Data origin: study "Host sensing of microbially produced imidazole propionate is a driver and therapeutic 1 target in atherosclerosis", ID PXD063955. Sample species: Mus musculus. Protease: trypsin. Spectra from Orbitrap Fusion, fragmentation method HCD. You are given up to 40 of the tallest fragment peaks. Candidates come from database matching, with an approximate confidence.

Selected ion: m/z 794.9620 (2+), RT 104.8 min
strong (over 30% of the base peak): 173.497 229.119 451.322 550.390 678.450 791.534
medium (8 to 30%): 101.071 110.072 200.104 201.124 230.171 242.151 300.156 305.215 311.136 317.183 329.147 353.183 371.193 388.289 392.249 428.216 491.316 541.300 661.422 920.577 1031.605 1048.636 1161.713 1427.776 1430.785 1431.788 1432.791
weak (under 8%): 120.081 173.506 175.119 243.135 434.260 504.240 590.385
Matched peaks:
ion	m/z
y1+	451.322
y2+	550.390
b2+	229.119
y4+	791.534
y3+	678.450
y5+	920.577
y6+	1048.636
internal-AQ	200.104
internal-LQE	371.193
tag ion	305.215
b3+	300.156
a2+	201.124
y6-NH3+	1031.605
internal-QL	242.151
y3-NH3+	661.422
b4+	428.216
internal-EAQ	329.147
y7+	1161.713
b5+	541.300
Q immonium	101.071
internal-EAQ-H2O	311.136
internal-LQE-H2O	353.183
internal-EL	243.135
Potential peptides:
  VEAQLQELQVK[TMTpro], 0.99
Formula: C64[13C]7H122N16[15N]2O22; Calculated monoisotopic mass: 1587.9157 Da; Explained intensity: 68%; Bonds covered: 9 of 10; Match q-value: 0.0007; From protein: Myosin-9 (Myh9, Q8VDD5); Residues: 1250-1260; Species: Mus musculus; Neutral mass: 1587.909 Da